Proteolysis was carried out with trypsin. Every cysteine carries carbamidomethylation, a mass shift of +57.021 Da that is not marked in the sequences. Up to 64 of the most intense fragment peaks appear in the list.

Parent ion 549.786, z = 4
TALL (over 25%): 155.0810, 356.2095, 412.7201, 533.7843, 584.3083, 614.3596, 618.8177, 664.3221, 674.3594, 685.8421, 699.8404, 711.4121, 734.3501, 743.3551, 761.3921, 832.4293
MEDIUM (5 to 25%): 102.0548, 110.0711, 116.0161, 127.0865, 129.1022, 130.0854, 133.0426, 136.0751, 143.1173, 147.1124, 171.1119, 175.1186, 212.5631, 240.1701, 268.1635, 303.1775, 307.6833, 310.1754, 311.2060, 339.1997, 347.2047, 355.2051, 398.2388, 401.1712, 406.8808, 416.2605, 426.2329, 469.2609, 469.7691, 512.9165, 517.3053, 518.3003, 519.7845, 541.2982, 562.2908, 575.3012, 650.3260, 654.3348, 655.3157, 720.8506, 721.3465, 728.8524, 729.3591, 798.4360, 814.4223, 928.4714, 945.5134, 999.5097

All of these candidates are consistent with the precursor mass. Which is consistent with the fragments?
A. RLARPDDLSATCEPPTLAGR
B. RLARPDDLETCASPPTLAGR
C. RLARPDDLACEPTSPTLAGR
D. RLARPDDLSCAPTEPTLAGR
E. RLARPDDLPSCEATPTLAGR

RLARPDDLETCASPPTLAGR, listed as B. Count of matched b and y ions: 14 for A, 17 for B, 11 for C, 11 for D and 11 for E.

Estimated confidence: 0.99
Fragment matches:
E immonium 102.0548
b2-NH3²⁺ 127.0865
C(cam) immonium 133.0426
y1 175.1186
y3 303.1775
y6²⁺ 307.6833
y7-H2O²⁺ 347.2047
b6²⁺ 355.2051
y7²⁺ 356.2095
b7²⁺ 412.7201
y4 416.2605
y9-H2O²⁺ 426.2329
b8²⁺ 469.2609
b8²⁺ isotope 469.7691
y5 517.3053
y5 isotope 518.3003
b9²⁺ 533.7843
b10-H2O²⁺ 575.3012
b10²⁺ 584.3083
y6 614.3596
b11-H2O²⁺ 655.3157
b11²⁺ 664.3221
b12²⁺ 699.8404
y7 711.4121
b13-H2O²⁺ 734.3501
b13²⁺ 743.3551
y8 798.4360